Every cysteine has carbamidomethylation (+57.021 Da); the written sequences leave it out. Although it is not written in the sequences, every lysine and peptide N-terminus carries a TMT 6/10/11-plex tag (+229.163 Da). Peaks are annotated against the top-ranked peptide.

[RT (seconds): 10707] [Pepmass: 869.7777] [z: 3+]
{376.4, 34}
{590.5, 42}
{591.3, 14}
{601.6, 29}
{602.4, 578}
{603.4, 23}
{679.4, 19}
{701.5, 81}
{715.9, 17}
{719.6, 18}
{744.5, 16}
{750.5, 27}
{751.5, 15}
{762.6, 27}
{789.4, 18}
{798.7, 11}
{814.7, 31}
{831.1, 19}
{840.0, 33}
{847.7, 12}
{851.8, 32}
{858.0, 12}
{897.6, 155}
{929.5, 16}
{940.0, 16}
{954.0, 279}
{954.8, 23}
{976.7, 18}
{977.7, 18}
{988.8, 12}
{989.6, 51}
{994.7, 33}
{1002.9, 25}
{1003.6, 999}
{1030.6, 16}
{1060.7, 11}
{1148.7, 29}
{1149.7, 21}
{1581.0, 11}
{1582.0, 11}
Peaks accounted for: 376.4 (y1 +K) | 602.4 (y3 +PE) | 701.5 (y4 +V) | 814.7 (y5 +L) | 840.0 (b13(2+)) | 897.6 (b14(2+) +D) | 954.0 (b15(2+) +L) | 1003.6 (b16(2+) +V) | 994.7 (b16-H2O(2+)) | 603.4 (y3 iso1)
Assignment: FHMVDGNVS[Formyl]GEFTDLVPEK 65%; else FHMVDGNVSGEFT[Formyl]DLVPEK 10%
Localization is not certain.

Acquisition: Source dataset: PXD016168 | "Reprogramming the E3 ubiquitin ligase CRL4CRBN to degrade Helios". The material is from Homo sapiens. Recorded for this sample: run type: fraction series; strain: Jurkat; material: cells; health: T-cell acute lymphoblastic leukemia cell line; time: 4 hours; tmt channels: vehicle (DMSO) x3, ALV1 1 µM, ALV2 1 µM; fraction: 22. Peptides were produced with trypsin as the protease. Fragmentation: CID; instrument: Orbitrap Fusion Lumos. Low-resolution MS/MS; allow 0.5 m/z on fragment masses.